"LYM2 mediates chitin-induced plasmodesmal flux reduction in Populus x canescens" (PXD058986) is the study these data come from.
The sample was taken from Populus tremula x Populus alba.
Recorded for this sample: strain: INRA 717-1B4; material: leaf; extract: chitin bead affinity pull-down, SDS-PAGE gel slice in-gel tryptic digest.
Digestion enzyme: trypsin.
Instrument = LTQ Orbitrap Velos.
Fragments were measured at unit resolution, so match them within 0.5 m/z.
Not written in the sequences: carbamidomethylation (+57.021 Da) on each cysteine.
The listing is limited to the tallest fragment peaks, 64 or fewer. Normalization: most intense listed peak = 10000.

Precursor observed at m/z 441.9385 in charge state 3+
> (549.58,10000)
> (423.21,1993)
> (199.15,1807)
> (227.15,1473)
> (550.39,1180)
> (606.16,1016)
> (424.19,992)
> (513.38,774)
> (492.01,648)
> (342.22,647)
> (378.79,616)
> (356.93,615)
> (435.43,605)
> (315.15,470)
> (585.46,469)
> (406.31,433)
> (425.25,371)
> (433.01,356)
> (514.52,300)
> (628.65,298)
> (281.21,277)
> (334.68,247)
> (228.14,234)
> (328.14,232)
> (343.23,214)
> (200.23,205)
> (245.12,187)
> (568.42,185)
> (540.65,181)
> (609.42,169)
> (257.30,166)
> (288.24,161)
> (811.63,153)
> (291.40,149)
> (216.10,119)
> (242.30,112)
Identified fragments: 199.15 a_2; 227.15 b_2; 342.22 b_3; 378.79 y_6(2+); 406.31 b_7(2+); 435.43 y_7(2+); 492.01 y_8(2+); 513.38 y_4; 514.52 y_4+i; 549.58 y_9(2+); 568.42 b_5; 606.16 y_10(2+)
Peptide candidates: {"LLDLLKDPQIR": "99%"}
Mods: none | Molecular formula: C60H106N16O17 | Mass error: +1.1 ppm | Intensity explained: 66% | Protein: Aldehyde dehydrogenase (D5086_0000165450, A0A4V6A8L8) | Precursor neutral mass: 1322.794 Da | Stretches of unproven order: K6-D7, P8-R11